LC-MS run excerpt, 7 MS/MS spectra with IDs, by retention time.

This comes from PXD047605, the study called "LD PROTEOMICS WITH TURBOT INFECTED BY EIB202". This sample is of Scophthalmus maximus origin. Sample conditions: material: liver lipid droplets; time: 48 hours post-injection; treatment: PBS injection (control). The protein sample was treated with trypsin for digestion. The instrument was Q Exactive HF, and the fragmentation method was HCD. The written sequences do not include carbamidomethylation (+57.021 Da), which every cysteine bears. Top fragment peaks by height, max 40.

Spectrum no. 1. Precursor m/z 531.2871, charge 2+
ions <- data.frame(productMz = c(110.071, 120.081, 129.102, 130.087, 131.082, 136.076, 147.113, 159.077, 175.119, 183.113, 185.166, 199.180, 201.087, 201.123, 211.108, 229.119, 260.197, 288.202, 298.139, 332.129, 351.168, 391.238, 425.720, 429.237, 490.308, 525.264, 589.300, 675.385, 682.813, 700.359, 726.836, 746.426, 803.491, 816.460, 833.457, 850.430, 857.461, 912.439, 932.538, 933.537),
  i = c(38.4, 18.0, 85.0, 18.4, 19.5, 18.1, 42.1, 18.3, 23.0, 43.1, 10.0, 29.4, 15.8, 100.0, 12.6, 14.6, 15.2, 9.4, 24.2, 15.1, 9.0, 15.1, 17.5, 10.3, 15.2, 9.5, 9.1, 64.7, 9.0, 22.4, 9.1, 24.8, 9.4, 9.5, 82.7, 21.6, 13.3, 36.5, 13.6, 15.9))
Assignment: EVSAGQVMLK
Reliability: 0.99
Modifications: none | Calculated mass: 1060.5587 Da
Identified fragments: y(1) (147.11) | y(2) (260.20) | y(3) (391.24) | y(4) (490.31) | y(6) (675.39) | y(7) (746.43) | y(8) (833.46) | b(2) (229.12) | y(1)-H2O (129.10) | y(1)-NH3 (130.09) | b(2)-H2O (211.11) | b(3)-H2O (298.14) | a(2) (201.12) | int. SA-CO (131.08) | int. SA (159.08)

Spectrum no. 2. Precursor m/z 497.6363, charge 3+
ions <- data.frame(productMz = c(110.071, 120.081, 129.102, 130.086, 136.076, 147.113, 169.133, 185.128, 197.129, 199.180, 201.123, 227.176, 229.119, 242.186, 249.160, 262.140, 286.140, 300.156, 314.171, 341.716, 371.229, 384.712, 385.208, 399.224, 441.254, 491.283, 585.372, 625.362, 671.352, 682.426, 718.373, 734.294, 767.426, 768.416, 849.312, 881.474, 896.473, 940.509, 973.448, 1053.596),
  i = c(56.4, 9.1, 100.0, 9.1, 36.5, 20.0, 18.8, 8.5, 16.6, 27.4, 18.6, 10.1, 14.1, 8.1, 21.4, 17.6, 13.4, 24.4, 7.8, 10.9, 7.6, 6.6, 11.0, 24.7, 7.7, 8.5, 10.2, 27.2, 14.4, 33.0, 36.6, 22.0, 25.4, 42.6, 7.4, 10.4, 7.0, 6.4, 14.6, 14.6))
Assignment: LKPVLDEHVTVIK
Reliability: 0.90
Modifications: none | Calculated mass: 1489.8868 Da
Identified fragments: y(1) (147.11) | y(8) (940.51) | y(9) (1053.60) | y(11)++ (625.36) | b(2) (242.19) | y(1)-H2O (129.10) | y(1)-NH3 (130.09) | Imm-H (110.07)

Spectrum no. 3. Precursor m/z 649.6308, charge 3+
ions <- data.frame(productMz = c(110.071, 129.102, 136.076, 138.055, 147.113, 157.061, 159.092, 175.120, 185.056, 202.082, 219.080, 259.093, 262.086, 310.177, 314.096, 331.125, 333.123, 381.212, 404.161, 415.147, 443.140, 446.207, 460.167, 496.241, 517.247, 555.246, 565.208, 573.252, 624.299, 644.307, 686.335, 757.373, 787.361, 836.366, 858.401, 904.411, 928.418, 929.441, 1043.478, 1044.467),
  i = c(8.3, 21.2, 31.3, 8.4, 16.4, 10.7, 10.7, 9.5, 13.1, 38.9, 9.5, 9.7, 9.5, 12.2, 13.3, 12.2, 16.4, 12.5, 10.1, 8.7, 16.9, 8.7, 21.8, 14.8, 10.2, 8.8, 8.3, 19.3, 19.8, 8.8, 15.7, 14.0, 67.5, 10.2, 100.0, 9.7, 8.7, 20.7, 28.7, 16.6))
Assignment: SNEEILAM[Oxidation]NAAYQDAYK
Reliability: 0.99
Modifications: oxidation on M8 | Calculated mass: 1945.8728 Da
Identified fragments: y(1) (147.11) | y(2) (310.18) | y(3) (381.21) | y(4) (496.24) | y(5) (624.30) | y(6) (787.36) | y(7) (858.40) | y(8) (929.44) | y(9) (1043.48) | b(2) (202.08) | b(3) (331.13) | b(4) (460.17) | b(5) (573.25) | b(6) (686.34) | b(7) (757.37) | b(8) (904.41) | y(1)-H2O (129.10) | b(2)-NH3 (185.06) | b(3)-NH3 (314.10) | b(4)-NH3 (443.14) | b(5)-H2O (555.25) | int. AM[Oxidation] (219.08) | int. EE (259.09) | int. M[Oxidation]N (262.09) | int. AM[Oxidation]N (333.12) | int. AM[Oxidation]NA (404.16) | int. LAM[Oxidation]N (446.21) | Imm-Y (136.08)

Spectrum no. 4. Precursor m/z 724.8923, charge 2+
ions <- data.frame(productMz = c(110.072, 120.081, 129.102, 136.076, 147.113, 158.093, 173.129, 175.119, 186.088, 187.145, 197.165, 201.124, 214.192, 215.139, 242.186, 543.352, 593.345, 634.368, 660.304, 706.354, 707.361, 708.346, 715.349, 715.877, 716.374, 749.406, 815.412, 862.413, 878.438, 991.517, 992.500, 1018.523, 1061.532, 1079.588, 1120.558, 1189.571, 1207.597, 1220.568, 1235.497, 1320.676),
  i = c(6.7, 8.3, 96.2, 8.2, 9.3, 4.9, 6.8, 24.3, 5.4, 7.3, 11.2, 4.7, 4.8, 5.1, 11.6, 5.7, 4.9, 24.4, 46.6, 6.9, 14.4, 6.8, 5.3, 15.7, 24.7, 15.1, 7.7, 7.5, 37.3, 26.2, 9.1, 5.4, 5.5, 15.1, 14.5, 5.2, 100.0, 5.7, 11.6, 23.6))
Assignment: KISEIEDGAFLAR
Reliability: 0.99
Modifications: none | Calculated mass: 1447.7671 Da
Identified fragments: y(1) (175.12) | y(6) (634.37) | y(7) (749.41) | y(8) (878.44) | y(9) (991.52) | y(10) (1120.56) | y(11) (1207.60) | y(12) (1320.68) | b(2) (242.19) | b(7) (815.41) | y(1)-NH3 (158.09) | y(11)-H2O (1189.57) | a(2) (214.19) | prec-H2O++ (715.88) | prec-NH3++ (716.37) | int. IS-CO (173.13) | int. IS (201.12) | Imm-F (120.08)

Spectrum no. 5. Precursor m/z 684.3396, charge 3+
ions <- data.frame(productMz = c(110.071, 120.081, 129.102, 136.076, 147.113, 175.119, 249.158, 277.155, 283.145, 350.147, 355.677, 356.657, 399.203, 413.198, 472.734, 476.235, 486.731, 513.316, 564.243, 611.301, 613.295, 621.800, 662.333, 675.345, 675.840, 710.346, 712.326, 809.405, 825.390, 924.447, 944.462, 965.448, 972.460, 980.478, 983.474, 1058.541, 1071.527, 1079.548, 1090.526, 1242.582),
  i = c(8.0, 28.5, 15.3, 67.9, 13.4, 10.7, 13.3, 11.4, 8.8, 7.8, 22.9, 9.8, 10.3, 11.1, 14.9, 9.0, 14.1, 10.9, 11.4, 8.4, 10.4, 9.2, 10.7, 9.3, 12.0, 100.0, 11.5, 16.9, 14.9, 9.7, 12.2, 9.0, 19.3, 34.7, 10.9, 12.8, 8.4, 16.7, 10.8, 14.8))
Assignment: YPDAHQLFVGNVPHDVDK
Reliability: 0.99
Modifications: none | Calculated mass: 2049.9908 Da
Identified fragments: y(1) (147.11) | y(4) (476.24) | y(5) (613.30) | y(6) (710.35) | y(6)++ (355.68) | y(9) (980.48) | y(10) (1079.55) | y(17)++ (944.46) | b(6)++ (356.66) | b(7) (825.39) | b(7)++ (413.20) | b(8) (972.46) | b(8)++ (486.73) | b(9) (1071.53) | b(11) (1242.58) | b(11)++ (621.80) | y(1)-H2O (129.10) | b(12)-H2O++ (662.33) | int. PHD (350.15) | int. PHDVD (564.24) | Imm-H (110.07) | Imm-F (120.08) | Imm-Y (136.08)

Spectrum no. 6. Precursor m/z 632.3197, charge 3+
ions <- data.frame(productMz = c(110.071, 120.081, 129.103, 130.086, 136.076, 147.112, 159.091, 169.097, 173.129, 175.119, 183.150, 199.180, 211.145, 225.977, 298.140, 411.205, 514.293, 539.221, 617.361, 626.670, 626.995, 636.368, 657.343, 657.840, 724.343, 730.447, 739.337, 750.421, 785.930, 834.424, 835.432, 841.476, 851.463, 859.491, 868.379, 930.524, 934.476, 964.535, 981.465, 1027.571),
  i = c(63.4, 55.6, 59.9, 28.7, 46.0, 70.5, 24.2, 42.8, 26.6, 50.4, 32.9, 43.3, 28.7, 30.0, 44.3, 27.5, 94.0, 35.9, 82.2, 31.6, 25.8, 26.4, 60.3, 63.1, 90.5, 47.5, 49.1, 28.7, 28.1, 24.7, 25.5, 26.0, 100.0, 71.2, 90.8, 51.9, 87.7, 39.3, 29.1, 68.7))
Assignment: GSDHAASLEPAELTELVR
Reliability: 0.90
Modifications: none | Calculated mass: 1893.9432 Da
Identified fragments: y(1) (175.12) | y(5) (617.36) | y(6) (730.45) | y(7) (859.49) | y(8) (930.52) | y(9) (1027.57) | y(9)++ (514.29) | b(6) (539.22) | b(8) (739.34) | b(9) (868.38) | y(7)-H2O (841.48) | int. EPA (298.14) | Imm-H (110.07)

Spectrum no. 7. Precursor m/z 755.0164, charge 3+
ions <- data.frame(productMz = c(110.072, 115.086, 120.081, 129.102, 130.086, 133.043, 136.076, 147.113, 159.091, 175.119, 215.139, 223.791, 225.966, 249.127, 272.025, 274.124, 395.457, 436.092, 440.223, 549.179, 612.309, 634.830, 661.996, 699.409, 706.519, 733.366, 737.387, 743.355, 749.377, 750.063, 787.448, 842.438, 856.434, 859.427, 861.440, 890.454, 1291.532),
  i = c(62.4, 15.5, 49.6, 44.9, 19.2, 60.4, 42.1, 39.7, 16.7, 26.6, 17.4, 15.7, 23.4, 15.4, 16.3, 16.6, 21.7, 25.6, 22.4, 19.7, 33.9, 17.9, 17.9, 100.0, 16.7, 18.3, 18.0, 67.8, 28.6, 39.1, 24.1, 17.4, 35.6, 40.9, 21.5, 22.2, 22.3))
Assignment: FHDVLMLCCDLCPNVEIK
Reliability: 0.90
Modifications: only the fixed ones | Calculated mass: 2262.0305 Da
Identified fragments: y(1) (147.11) | y(6) (699.41) | y(7) (859.43) | b(5) (612.31) | b(6) (743.36) | b(7) (856.43) | b(10) (1291.53) | y(1)-H2O (129.10) | y(1)-NH3 (130.09) | int. LC (274.12) | int. LCCD (549.18) | Imm-H (110.07) | Imm-F (120.08) | Imm-C(cam) (133.04)